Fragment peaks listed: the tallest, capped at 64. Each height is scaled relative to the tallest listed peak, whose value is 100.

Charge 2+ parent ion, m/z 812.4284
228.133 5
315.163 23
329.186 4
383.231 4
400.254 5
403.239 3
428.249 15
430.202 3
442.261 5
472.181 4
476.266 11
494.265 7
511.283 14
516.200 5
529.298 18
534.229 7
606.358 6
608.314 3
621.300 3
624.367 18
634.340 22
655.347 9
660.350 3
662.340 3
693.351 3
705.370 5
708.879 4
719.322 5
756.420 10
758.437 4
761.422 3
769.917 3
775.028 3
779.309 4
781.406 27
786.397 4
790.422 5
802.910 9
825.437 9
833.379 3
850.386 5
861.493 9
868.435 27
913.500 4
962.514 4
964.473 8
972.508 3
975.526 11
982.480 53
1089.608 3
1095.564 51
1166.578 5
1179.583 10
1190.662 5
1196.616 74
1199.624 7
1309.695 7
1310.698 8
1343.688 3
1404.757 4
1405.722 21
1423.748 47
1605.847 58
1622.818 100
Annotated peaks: internal-IN 228.13, b3 315.16, a4 400.25, b4 428.25, internal-INIT 442.26, y4 476.27, b5-H2O 511.28, b5 529.30, b6-H2O 624.37, y6 634.34, y12++ 655.35, b7 756.42, y7 781.41, b8-H2O 825.44, y8 868.44, y9-H2O 964.47, b9-H2O 972.51, y9 982.48, y10 1095.56, y11-NH3 1179.58, y11 1196.62, y12 1309.70, y12 iso1 1310.70, y13-H2O 1405.72, y13 1423.75
Sequence: SINITLNSFGTELSK
Match probability: 99%
Other candidates: none close
Molecular formula: C71H118N18O25 | Intensity explained: 60% | Bonds covered: 9 of 14 | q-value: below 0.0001 | Organism: Periconia digitata | Observed mass: 1622.842 Da

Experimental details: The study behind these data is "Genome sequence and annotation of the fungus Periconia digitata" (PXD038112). This sample is of Periconia digitata origin. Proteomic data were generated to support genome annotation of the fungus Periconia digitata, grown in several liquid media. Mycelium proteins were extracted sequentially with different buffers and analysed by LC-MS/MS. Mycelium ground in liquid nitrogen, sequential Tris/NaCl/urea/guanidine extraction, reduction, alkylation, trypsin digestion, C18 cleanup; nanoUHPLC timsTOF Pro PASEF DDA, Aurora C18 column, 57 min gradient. Peptides were produced with trypsin as the protease. The instrument used was timsTOF Pro.